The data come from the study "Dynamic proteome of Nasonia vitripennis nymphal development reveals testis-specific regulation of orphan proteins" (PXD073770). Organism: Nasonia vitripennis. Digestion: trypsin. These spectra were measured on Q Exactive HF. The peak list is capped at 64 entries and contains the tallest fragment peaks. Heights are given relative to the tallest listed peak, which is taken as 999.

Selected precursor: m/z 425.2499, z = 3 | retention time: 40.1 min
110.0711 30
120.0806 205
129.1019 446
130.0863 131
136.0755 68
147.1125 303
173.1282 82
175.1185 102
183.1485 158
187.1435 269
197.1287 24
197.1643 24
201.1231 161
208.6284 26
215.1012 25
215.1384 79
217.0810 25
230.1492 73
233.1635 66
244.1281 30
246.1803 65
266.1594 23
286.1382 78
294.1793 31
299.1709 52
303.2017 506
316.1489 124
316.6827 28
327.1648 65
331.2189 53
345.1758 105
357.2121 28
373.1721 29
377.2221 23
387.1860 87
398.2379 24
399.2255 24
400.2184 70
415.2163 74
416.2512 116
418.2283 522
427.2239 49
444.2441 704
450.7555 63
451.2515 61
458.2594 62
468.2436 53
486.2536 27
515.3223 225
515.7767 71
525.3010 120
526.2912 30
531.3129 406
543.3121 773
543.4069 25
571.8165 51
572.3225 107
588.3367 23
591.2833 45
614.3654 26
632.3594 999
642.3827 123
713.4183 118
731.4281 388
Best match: KTDVVVTIDGVK
How sure: 99%
Theoretical neutral mass: 1272.7289 Da | Precursor mass error: -0.8 ppm | Matched intensity: 80% | Cleavages seen: 10 of 11 | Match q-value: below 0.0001 | Organism: Nasonia vitripennis
Peak identities: 632.3594 is y6 | 543.3121 is b5 | 444.2441 is b4 | 418.2283 is y4 | 303.2017 is y3 | 129.1019 is y1-H2O | 531.3129 is y5 | 731.4281 is y7 | 147.1125 is y1 | 187.1435 is TI-CO internal | 201.1231 is VT internal | 130.0863 is y1-NH3 | 316.1489 is TDV internal | 642.3827 is b6 | 525.3010 is b5-H2O | 713.4183 is y7-H2O | 416.2512 is a4 | 345.1758 is b3 | 387.1860 is TIDG internal | 173.1282 is VT-CO internal | 215.1384 is TI internal | 286.1382 is IDG internal | 415.2163 is TDVV internal | 230.1492 is b2 | 400.2184 is y4-H2O | 246.1803 is y2 | 327.1648 is b3-H2O | 526.2912 is b5-NH3 | 357.2121 is y7-H2O++ | 316.6827 is y6++ | 215.1012 is DV internal | 217.0810 is TD internal | 197.1287 is TI-H2O internal | 266.1594 is y5++